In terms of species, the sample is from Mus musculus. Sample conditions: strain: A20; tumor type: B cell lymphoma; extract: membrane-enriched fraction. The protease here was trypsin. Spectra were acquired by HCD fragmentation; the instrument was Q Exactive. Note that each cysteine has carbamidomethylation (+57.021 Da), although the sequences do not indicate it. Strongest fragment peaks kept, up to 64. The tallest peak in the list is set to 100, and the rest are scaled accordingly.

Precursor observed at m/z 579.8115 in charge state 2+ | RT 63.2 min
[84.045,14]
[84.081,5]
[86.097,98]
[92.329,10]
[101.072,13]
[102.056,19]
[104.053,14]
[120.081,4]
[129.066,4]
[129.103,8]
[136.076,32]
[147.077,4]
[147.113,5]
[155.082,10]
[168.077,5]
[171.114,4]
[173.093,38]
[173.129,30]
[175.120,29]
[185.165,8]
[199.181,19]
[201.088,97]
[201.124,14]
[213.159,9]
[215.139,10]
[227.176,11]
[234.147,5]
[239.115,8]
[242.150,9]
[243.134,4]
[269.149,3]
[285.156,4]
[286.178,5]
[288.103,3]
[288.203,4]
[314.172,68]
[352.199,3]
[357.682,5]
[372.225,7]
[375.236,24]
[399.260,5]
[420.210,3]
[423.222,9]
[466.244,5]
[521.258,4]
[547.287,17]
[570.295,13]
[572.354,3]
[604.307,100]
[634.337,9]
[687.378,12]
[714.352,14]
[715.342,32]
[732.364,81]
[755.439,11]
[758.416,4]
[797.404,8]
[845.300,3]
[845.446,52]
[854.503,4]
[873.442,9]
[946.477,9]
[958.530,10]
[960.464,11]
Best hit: AELLQGGDSLR
ID confidence: secure
Runners-up: none in contention
Modifications: none
Calculated monoisotopic mass: 1157.6041 Da
Cleavages seen: 8 of 10
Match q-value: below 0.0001
Peak identities: y6 604.307, Imm-L/I 86.097, b2 201.088, y7 732.364, b3 314.172, y8 845.446, a2 173.093, y7-NH3 715.342, y1 175.120, y3 375.236, Imm-E 102.056, internal-LL-CO 199.181, y5 547.287, y7-H2O 714.352, Imm-E-H2O 84.045, Imm-Q 101.072, internal-LL 227.176, y9 958.530, internal-EL-CO 215.139, y8^2+ 423.222, internal-LQ 242.150, y7-H2O^2+ 357.682, a3 286.178, internal-EL 243.134, y2 288.203
Apparently also in the isolation window: SIYYITGESK (2+, m/z 580.80): y1 147.113, b2 201.124, y2 234.147, y4 420.210, y5 521.258, y6 634.337, y7 797.404, y8 960.464